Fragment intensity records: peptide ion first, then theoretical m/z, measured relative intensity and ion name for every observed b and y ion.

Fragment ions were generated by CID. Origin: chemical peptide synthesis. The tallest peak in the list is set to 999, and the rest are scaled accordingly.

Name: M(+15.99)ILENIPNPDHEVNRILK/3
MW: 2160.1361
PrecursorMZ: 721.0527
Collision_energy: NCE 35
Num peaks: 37
260.20 9 y2
261.13 59 b2
265.19 2 y4^2
322.22 1 y5^2
373.28 8 y3
374.21 103 b3
436.27 5 y7^2
503.25 40 b4
504.80 54 y8^2
529.38 6 y4
562.31 6 y9^2
610.84 121 y10^2
617.30 34 b5
643.42 43 y5
667.86 34 y11^2
710.33 15 b12^2
716.39 1 y12^2
730.38 45 b6
742.49 11 y6
772.93 122 y13^2
827.43 9 b7
829.95 293 y14^2
871.54 8 y7
894.47 528 y15^2
894.94 528 b15^2
951.02 999 y16^2
951.48 999 b16^2
1007.56 60 y17^2
1008.02 60 b17^2
1008.59 101 y8
1038.53 3 b9
1123.62 1 y9
1153.56 11 b10
1220.67 11 y10
1290.61 1 b11
1334.72 1 y11
1431.77 2 y12

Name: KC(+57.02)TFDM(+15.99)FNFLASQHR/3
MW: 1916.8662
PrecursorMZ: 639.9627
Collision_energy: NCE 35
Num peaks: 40
264.14 12 y4^2
269.13 4 b4^2
289.13 15 b2
299.66 32 y5^2
312.18 32 y2
356.20 34 y6^2
390.18 17 b3
400.16 8 b6^2
429.73 33 y7^2
440.24 36 y3
527.27 999 y4
530.71 52 b8^2
537.25 31 b4
560.29 57 y9^2
598.31 386 y5
604.25 174 b9^2
633.81 121 y10^2
652.28 34 b5
660.79 16 b10^2
691.32 23 y11^2
696.31 30 b11^2
711.39 206 y6
739.83 19 b12^2
764.85 53 y12^2
799.31 42 b6
803.86 12 b13^2
815.38 114 y13^2
858.46 87 y7
872.38 65 b14^2
895.39 398 y14^2
946.38 27 b7
972.50 22 y8
1060.42 45 b8
1119.57 6 y9
1207.49 45 b9
1266.60 2 y10
1320.58 10 b10
1391.61 7 b11
1478.64 5 b12
1528.70 1 y12

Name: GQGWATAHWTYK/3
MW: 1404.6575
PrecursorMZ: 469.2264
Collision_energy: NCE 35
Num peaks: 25
147.11 10 y1
155.59 3 y2^2
186.09 459 b2
206.12 4 y3^2
243.11 56 b3
299.16 6 y4^2
310.18 12 y2
367.68 124 y5^2
403.20 64 y6^2
405.19 19 b8^2
411.22 31 y3
429.19 58 b4
453.73 244 y7^2
489.25 999 y8^2
498.23 8 b9^2
500.23 11 b5
548.75 15 b10^2
582.29 611 y9^2
597.30 55 y4
672.31 6 b7
674.83 8 y11^2
734.36 31 y5
805.40 19 y6
906.45 12 y7
977.48 8 y8

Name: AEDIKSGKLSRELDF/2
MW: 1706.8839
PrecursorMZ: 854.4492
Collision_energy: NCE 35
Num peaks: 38
281.11 2 y2
316.11 105 b3
394.20 3 y3
415.22 1 b8^2
429.20 46 b4
440.23 1 y7^2
504.28 5 y8^2
515.28 3 b10^2
523.24 2 y4
532.79 3 y9^2
557.29 36 b5
576.31 18 y10^2
593.33 19 b11^2
640.35 92 y11^2
644.33 58 b6
657.85 65 b12^2
679.34 38 y5
696.90 419 y12^2
701.35 16 b7
714.40 262 b13^2
754.41 215 y13^2
766.37 117 y6
771.91 999 b14^2
818.93 11 y14^2
829.44 46 b8
879.46 114 y7
942.53 39 b9
1007.55 38 y8
1029.56 20 b10
1064.57 141 y9
1151.61 354 y10
1185.66 27 b11
1279.70 82 y11
1314.70 6 b12
1392.78 4 y12
1427.79 5 b13
1507.81 5 y13
1542.81 1 b14

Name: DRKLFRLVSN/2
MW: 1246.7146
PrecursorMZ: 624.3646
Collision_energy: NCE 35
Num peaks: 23
220.09 7 y2
272.14 35 b2
319.16 4 y3
368.21 6 y6^2
400.23 42 b3
408.75 30 b6^2
432.25 12 y4
465.29 28 b7^2
488.80 21 y8^2
513.31 32 b4
514.82 60 b8^2
558.34 521 b9^2
566.85 999 y9^2
588.35 63 y5
660.38 33 b5
735.41 50 y6
816.48 17 b6
848.50 67 y7
929.57 9 b7
976.59 119 y8
1028.64 7 b8
1115.67 15 b9
1132.69 1 y9

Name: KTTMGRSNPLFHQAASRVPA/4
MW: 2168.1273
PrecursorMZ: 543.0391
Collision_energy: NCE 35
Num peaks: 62
166.10 1 b3^2
187.11 53 y2
230.15 5 b2
260.13 2 b5^2
265.16 3 y5^2
286.18 6 y3
312.84 8 y9^3
325.17 2 b9^3
331.20 2 b3
336.20 4 y7^2
338.18 6 b6^2
361.86 1 y10^3
362.86 2 b10^3
400.22 32 y8^2
431.91 18 y12^3
438.72 20 b8^2
442.28 17 y4
457.57 88 b12^3
462.24 14 b4
468.75 61 y9^2
469.92 93 y13^3
487.25 27 b9^2
498.93 43 y14^3
500.26 223 b13^3
519.26 145 b5
523.94 137 b14^3
529.31 126 y5
547.62 3 b15^3
569.97 46 y16^3
576.63 9 b16^3
600.35 154 y6
613.65 85 y17^3
617.32 62 b11^2
628.66 36 b17^3
647.34 306 y18^3
647.36 306 y12^2
661.68 63 b18^3
671.38 264 y7
675.36 247 b6
681.02 999 y19^3
685.85 174 b12^2
694.03 34 b19^3
704.38 170 y13^2
747.89 26 y14^2
749.88 42 b13^2
762.39 7 b7
785.40 1 b14^2
799.44 55 y8
820.92 2 b15^2
854.46 7 y16^2
864.44 5 b16^2
876.44 1 b8
919.98 7 y17^2
936.50 32 y9
942.49 1 b17^2
970.50 3 y18^2
973.49 2 b9
1040.55 1 b19^2
1083.57 2 y10
1086.57 1 b10
1196.65 2 y11
1233.64 3 b11

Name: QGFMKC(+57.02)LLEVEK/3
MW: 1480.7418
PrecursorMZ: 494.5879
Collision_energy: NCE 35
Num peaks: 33
138.58 1 y2^2
147.11 58 y1
186.09 10 b2
188.12 3 y3^2
252.64 10 y4^2
276.16 63 y2
296.65 14 b5^2
309.18 128 y5^2
333.16 31 b3
365.72 57 y6^2
375.22 313 y3
376.66 68 b6^2
433.21 118 b7^2
464.20 52 b4
504.27 721 y4
509.78 415 y8^2
554.27 21 b9^2
575.30 357 y9^2
592.29 45 b5
603.80 34 b10^2
617.35 999 y5
648.84 185 y10^2
668.33 228 b11^2
677.35 139 y11^2
730.43 395 y6
752.32 5 b6
865.41 11 b7
890.47 187 y7
978.49 2 b8
1018.56 5 y8
1107.53 1 b9
1149.60 1 y9
1206.60 1 b10

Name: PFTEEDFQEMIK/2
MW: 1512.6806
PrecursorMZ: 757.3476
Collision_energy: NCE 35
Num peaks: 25
245.13 125 b2
260.20 39 y2
346.18 112 b3
391.24 100 y3
398.21 3 y6^2
475.22 111 b4
520.24 138 y8^2
520.28 138 y4
584.76 13 y9^2
604.26 132 b5
635.29 25 y10^2
648.34 125 y5
708.82 54 y11^2
719.29 221 b6
795.41 317 y6
866.36 55 b7
910.43 412 y7
994.42 73 b8
1039.48 476 y8
1123.46 144 b9
1168.52 309 y9
1254.50 121 b10
1269.57 999 y10
1367.58 106 b11
1416.64 104 y11

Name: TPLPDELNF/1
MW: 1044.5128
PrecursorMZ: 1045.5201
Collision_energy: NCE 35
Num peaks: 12
312.19 22 b3
393.21 8 y3
409.24 25 b4
522.26 22 y4
524.27 94 b5
637.28 27 y5
653.31 163 b6
734.34 999 y6
766.40 178 b7
847.42 327 y7
880.44 291 b8
944.47 76 y8

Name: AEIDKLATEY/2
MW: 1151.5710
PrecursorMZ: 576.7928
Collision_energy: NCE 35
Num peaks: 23
182.08 267 y1
201.09 384 b2
311.12 139 y2
314.17 116 b3
371.21 9 b7^2
412.17 492 y3
420.21 11 y7^2
421.73 15 b8^2
429.20 153 b4
476.75 589 y8^2
483.21 174 y4
486.26 544 b9^2
541.27 82 y9^2
557.29 151 b5
596.29 120 y5
670.38 217 b6
724.39 149 y6
741.41 799 b7
839.41 517 y7
842.46 459 b8
952.50 999 y8
971.50 917 b9
1081.54 3 y9

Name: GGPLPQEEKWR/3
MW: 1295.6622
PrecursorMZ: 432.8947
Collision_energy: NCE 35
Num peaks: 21
175.12 8 y1
212.10 59 b3
245.15 2 y3^2
309.67 10 y4^2
325.19 122 b4
361.20 2 y2
374.19 4 y5^2
422.24 4 b5
438.22 1 y6^2
468.74 2 b9^2
486.75 999 y7^2
489.29 3 y3
543.29 119 y8^2
550.30 6 b6
561.78 3 b10^2
591.82 434 y9^2
618.34 2 y4
679.34 4 b7
747.38 1 y5
808.38 1 b8
972.49 1 y7